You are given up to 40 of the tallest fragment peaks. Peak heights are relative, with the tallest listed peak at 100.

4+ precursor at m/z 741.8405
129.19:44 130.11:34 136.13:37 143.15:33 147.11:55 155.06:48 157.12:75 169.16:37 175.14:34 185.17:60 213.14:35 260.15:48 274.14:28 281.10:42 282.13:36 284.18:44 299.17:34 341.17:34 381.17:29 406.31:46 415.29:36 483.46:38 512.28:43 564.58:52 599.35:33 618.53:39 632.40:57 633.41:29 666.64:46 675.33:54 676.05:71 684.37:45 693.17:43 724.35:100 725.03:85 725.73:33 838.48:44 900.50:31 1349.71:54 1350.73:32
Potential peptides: unassigned

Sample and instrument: Species of origin: Mus musculus. The spectra were recorded on Orbitrap Fusion Lumos. Fragment m/z values are accurate only to about 0.5.